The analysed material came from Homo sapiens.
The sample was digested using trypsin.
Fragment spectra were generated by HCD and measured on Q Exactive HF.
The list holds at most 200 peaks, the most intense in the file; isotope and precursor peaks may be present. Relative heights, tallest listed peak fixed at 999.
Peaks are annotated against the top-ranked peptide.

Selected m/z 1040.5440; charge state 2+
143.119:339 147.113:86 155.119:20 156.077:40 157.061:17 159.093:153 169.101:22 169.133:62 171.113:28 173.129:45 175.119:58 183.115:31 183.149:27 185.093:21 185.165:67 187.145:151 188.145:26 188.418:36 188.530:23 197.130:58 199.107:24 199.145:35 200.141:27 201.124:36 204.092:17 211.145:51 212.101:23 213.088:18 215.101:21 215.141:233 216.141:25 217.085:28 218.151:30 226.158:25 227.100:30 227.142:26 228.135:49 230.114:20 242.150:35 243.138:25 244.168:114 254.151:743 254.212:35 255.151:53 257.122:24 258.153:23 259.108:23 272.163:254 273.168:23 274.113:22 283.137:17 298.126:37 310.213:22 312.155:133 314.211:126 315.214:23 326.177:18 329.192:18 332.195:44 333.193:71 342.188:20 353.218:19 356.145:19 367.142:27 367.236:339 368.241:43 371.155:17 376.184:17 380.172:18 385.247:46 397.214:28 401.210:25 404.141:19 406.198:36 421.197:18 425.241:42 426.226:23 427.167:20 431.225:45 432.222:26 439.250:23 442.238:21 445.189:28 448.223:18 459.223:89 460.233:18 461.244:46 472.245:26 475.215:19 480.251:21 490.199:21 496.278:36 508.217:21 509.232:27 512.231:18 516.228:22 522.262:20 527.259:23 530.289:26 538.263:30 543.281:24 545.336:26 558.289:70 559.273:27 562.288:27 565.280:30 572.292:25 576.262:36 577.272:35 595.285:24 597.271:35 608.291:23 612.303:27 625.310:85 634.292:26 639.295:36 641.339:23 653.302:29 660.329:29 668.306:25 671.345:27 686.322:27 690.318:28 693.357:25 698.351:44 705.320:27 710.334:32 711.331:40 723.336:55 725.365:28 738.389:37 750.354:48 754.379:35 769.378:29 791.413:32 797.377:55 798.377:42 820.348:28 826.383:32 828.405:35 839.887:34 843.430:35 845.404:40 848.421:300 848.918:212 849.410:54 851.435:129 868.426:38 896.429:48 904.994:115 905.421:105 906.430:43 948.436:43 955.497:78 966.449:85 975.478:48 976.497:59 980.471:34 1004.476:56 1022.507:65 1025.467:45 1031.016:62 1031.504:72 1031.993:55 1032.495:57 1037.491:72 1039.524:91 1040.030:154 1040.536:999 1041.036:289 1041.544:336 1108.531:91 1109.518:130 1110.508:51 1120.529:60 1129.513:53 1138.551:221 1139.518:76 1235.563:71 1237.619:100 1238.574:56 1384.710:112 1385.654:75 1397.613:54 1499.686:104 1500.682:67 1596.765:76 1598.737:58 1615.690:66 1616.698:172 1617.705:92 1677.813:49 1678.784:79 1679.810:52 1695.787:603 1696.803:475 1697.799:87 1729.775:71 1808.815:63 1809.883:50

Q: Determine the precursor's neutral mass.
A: The calculation (m/z − 1.00728) × 2 returns 2079.073 Da.

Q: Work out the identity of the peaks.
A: 147.113 = y1, 218.151 = y2, 332.195 = y3, 461.244 = y4, 576.262 = y5, 723.336 = y6, 851.435 = y7, 966.449 = y8, 1037.491 = y9, 1138.551 = y10, 1237.619 = y11, 1384.710 = y12, 1499.686 = y13, 750.354 = y13++, 848.421 = y15++, 955.497 = y17++, 171.113 = b1, 272.163 = b2, 385.247 = b3, 200.141 = y2-H2O, 201.124 = y2-NH3, 705.320 = y6-H2O, 948.436 = y8-H2O, 1120.529 = y10-H2O, 1677.813 = y15-H2O, 1678.784 = y15-NH3, 839.887 = y15-NH3++, 896.429 = y16-NH3++, 254.151 = b2-H2O, 367.236 = b3-H2O, 143.119 = a1, 244.168 = a2, 1040.536 = p++, 169.133 = internal PV-CO, 183.149 = internal LP-CO, 187.145 = internal TL-CO, 197.130 = internal PV, 211.145 = internal LP, 215.141 = internal TL, 310.213 = internal LPV, 312.155 = internal PVD, 425.241 = internal LPVD, 273.168 = b2 iso1, 368.241 = b3-H2O iso1, 848.918 = y15++ iso1, 1041.036 = p++ iso1, 1041.544 = p++ iso2, 1500.682 = y13 iso1

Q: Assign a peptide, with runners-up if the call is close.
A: [Carbamidomethyl]-ITLPVDFVTADKFDENAK
How sure: strong

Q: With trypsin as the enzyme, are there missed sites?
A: The peptide has 1, after K12.

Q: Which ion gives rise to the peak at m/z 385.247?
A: mz=385.247; ion=b3; description=the first 3 residues (ITL), charge 1+